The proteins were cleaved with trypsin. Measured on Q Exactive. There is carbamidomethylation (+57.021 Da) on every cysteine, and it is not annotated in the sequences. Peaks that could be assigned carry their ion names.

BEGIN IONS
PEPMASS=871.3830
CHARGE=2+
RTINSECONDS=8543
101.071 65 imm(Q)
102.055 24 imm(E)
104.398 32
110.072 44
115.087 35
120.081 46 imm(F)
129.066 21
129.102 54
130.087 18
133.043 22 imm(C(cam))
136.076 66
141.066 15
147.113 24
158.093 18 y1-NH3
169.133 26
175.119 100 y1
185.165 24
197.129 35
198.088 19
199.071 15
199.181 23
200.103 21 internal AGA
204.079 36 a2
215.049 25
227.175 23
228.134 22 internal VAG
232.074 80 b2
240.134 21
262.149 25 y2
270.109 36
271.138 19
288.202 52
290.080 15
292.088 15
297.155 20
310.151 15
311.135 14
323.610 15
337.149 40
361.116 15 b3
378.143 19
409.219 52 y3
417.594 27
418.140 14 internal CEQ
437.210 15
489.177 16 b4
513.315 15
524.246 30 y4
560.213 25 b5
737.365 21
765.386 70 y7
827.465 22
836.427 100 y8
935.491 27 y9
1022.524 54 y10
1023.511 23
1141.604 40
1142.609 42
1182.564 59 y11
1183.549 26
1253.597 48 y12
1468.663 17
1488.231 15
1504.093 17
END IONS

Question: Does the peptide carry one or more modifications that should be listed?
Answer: No modification to report.

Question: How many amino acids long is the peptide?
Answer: Residue count: 16.

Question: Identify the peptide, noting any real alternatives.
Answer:
  ACEQACSVAGAIDFSR | 0.99

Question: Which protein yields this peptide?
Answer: 4Fe-4S dicluster domain protein (L490_1924, A0ABR4REA6), residues 216 to 231.

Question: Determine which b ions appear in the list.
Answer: b2, b3, b4 and b5.